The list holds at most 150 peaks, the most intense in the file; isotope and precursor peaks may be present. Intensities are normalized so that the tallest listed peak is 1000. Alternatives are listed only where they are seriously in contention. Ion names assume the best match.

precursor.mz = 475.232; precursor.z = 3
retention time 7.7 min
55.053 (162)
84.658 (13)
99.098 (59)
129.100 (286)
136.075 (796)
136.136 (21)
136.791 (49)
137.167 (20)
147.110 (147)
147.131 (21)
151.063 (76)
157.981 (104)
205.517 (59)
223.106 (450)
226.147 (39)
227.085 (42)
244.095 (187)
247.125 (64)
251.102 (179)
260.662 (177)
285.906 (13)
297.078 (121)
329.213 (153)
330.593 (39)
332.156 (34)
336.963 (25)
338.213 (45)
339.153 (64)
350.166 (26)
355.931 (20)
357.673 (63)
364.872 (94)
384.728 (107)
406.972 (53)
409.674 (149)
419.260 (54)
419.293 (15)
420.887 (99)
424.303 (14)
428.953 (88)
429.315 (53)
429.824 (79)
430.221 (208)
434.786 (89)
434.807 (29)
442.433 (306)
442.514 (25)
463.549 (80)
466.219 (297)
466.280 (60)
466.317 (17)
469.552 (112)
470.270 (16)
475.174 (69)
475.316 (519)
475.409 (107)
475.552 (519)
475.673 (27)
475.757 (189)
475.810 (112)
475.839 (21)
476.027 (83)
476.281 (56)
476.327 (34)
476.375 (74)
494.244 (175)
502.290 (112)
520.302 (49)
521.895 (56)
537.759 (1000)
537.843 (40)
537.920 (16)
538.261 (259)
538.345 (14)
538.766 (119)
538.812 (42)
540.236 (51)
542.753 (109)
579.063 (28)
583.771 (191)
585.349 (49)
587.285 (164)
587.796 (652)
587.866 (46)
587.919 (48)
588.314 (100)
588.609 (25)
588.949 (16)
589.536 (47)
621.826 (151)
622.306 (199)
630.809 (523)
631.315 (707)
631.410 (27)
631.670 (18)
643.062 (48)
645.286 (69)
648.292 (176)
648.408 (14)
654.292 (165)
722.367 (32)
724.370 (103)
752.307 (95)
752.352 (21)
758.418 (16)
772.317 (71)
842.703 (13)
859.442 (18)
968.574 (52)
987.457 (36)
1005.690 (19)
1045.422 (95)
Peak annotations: y_1 +K 147.110 | y_4 +GSK 419.260 | y_5 +T 520.302 | y_5^2 260.662 | y_7 +SD 722.367 | y_8^2 +H 430.221 | y_10^2 +GA 494.244 | y_11^2 +S 537.759 | y_12^2 +V 587.285 | y_13^2 +S 630.809 | b_2 +YS 251.102 | b_3 +V 350.166 | y_1-18 129.100 | y_5-18 502.290 | y_13-17^2 622.306 | b_3-18 332.156 | a_2 223.106 | prec-17^3 469.552 | immonium Y 136.075 | y_11^2 13C 538.261 | y_11^2 13C2 538.766 | y_13^2 13C 631.315
Hits:
* YSVSGAHSDTGSKK 0.99
PTMs: none
Formula: C59H94N18O23
Monoisotopic mass: 1422.6739 Da
Stretches of unproven order: G5-A6, S8-D9, G11-K13

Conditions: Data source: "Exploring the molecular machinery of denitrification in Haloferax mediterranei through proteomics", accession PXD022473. This one is from Haloferax mediterranei ATCC 33500. Recorded for this sample: strain: R-4 (ATCC 33500); material: membrane fraction (detergent micelles); genotype: wild type; treatment: anaerobic with 50 mM nitrate (denitrifying); time: 6 days anaerobic incubation; medium: 20% salt water with 0.5% yeast extract; extract: Triton X-100 solubilised membrane proteins; method: reversed-phase peptide LC, positive ESI QTOF, Auto MS/MS. The digesting enzyme was trypsin. MS/MS fragmentation: CID.